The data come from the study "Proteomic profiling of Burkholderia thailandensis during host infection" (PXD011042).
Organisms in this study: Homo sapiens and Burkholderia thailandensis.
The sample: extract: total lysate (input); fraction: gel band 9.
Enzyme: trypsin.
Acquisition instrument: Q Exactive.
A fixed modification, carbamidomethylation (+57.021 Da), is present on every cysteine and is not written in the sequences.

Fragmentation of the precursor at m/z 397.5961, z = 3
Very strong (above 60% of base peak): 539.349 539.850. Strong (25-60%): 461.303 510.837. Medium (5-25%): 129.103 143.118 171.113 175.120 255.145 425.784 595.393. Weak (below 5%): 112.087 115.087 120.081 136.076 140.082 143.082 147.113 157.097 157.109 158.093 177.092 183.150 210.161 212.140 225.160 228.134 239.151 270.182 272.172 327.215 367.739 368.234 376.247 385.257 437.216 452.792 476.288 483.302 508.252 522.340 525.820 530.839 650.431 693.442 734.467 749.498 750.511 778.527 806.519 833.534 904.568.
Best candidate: LGVAVRPLLPR (high)
PTMs: none; Error: +0.5 ppm; Explained intensity: 92%; Bond coverage: 10 of 10; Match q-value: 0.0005; Protein match: Probable periplasmic serine endoprotease DegP-like (BTH_I0675, Q2T0R8); Protein positions: 411-421; Observed mass: 1189.766 Da; Stretches of unproven order: none
Fragment matches: 539.850 = y10++ isotope, 539.349 = y10++, 461.303 = y8++, 510.837 = y9++, 595.393 = y5, 171.113 = b2, 143.118 = a2, 255.145 = y2-NH3, 425.784 = y7++, 175.120 = y1, 129.103 = int GV-CO, 806.519 = b8, 734.467 = y6-NH3, 272.172 = y2, 157.097 = int GV, 904.568 = y8-NH3, 228.134 = int GVA, 112.087 = Imm-R-NH3, 778.527 = a8, 385.257 = y3, 158.093 = y1-NH3, 833.534 = y7-NH3, 452.792 = y8-NH3++, 693.442 = b7, 367.739 = y6-NH3++, 327.215 = int AVR, 530.839 = y10-NH3++, 270.182 = b3, 368.234 = y3-NH3, 157.109 = y1-H2O, 376.247 = y6++